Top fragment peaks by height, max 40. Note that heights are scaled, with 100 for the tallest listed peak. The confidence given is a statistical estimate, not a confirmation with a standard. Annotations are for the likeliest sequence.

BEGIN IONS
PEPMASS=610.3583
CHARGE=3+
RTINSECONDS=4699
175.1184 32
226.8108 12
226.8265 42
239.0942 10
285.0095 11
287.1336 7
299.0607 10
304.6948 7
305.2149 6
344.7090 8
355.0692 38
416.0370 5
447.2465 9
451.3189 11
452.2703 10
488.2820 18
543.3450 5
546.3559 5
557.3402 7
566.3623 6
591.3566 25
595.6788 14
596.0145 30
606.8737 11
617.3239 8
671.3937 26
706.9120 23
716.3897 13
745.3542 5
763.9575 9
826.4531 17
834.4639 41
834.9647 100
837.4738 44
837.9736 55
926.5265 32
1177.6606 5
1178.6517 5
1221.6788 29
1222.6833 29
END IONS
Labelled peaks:
y1 175.12
y4 488.28
y5 617.32
y6 716.39
y8 926.53
y11 1221.68
b2++ 304.69
b5++ 452.27
b7++ 557.34
b8++ 606.87
b9++ 671.39
b10++ 706.91
y2-NH3 287.13
b2-NH3 591.36
b3-NH3++ 344.71
tag ion 305.21
y11 isotope 1222.68
Peptide call: (tmtpro)-FRPPTPIVEALER
Confidence: firm, 99%
Molecular formula: C78[13C]7H138N20[15N]2O22
Calculated mass: 1828.0532 Da
Precursor error: -0.0 ppm
Share of listed intensity explained: 37%
Bonds covered: 7 of 12
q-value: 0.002
Protein: Phospholipase D family protein (Bd1516, Q6MMV7)
Location: 600-612
Measured neutral mass: 1828.053 Da
Specificity: one end was not made by the enzyme
Residues the ladder does not order: F1-R2, P3-T5, P6-I7, L11-E12

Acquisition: Proteins were proteolysed with trypsin. Mass spectrometer used: Orbitrap Fusion Lumos.